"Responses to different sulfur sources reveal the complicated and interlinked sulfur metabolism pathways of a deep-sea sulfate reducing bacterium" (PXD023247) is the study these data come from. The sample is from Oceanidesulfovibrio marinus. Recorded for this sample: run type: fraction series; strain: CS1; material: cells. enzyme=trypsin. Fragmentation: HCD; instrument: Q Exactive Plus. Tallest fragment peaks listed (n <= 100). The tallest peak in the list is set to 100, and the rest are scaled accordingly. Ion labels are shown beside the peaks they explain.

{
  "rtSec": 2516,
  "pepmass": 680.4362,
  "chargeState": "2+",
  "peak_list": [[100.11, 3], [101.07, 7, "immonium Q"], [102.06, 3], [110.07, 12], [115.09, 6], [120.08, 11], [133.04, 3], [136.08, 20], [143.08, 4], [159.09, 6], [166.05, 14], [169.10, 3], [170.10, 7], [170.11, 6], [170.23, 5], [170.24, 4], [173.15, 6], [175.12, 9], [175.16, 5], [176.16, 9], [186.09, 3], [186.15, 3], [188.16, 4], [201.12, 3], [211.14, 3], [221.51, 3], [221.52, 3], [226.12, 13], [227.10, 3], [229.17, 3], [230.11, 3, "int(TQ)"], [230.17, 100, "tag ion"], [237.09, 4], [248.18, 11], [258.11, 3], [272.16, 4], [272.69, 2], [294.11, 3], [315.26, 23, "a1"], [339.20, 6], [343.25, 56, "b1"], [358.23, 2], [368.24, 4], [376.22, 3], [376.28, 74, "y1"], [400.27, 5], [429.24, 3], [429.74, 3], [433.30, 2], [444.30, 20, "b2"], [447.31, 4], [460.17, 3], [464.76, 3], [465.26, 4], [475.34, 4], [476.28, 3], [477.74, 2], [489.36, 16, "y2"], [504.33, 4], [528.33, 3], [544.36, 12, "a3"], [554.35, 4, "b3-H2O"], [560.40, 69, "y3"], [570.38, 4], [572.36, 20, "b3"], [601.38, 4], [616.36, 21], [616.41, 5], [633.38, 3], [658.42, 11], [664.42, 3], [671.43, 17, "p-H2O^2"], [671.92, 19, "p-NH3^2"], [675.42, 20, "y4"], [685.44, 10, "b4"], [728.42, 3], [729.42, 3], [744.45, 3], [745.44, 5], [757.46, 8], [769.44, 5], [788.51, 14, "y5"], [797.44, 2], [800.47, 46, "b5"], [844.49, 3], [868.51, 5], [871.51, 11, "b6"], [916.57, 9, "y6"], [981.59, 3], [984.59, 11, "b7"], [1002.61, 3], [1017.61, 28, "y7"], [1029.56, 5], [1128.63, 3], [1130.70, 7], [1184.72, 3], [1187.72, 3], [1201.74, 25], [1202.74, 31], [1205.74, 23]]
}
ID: [TMT6plex]-LTQLDALK[TMT6plex] - 0.99
PTMs: a TMT 6/10/11-plex tag on the N-terminus and a TMT 6/10/11-plex tag on K8; Calculated mass: 1358.8539 Da; Precursor error: +2.9 ppm; Explained intensity: 56%; Residues the ladder does not order: none